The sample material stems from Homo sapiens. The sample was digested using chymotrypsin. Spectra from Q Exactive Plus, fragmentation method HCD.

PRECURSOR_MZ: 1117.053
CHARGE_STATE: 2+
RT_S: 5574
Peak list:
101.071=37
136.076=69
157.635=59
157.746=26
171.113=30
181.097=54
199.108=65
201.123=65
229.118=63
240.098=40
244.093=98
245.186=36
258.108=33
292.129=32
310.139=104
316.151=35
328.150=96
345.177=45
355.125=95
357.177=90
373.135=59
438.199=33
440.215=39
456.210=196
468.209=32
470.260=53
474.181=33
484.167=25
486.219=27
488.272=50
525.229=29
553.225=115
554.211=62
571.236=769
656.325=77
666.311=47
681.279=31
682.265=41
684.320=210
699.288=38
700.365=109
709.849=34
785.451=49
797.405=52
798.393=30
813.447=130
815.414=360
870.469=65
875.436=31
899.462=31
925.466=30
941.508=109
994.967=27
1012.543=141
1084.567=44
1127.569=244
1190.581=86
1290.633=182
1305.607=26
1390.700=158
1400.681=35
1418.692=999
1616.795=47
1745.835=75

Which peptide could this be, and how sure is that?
{"LDSLDRIGAADYQPTEQDIL": "99%"}

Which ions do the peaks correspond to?
1418.69 [b13+], 571.24 [int. PTEQD], 815.41 [y7+], 1127.57 [b11+], 684.32 [int. PTEQDI], 456.21 [int. QPTE], 1290.63 [b12+], 1390.70 [a13+], 1012.54 [b10+], 813.45 [b7+], 941.51 [b9+], 700.37 [b6+], 310.14 [int. PTE-H2O], 244.09 [int. QD], 328.15 [int. PTE], 355.13 [int. EQD-H2O], 357.18 [int. QDI], 1745.84 [b16+], 136.08 [imm Y], 201.12 [a2+], 199.11 [int. PT], 870.47 [b8+], 229.12 [b2+], 373.14 [int. EQD], 181.10 [int. PT-H2O], 470.26 [y4-H2O+], 797.41 [y7-H2O+], 488.27 [y4+], 785.45 [a7+], 1616.80 [b15+], 240.10 [int. EQ-H2O], 101.07 [imm Q], 245.19 [y2+], 1400.68 [b13-H2O+], 316.15 [b3+], 709.85 [b13++], 258.11 [int. EQ], 474.18 [int. TEQD], 292.13 [int. YQ], 171.11 [int. IG], 925.47 [y8-H2O+], 798.39 [y7-NH3+], 994.97 [b18++], 486.22 [int. EQDI]

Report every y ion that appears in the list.
y2, y4 and y7.

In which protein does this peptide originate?
Guanine nucleotide-binding protein G(o) subunit alpha (GNAO1, P09471), residues 157 to 176.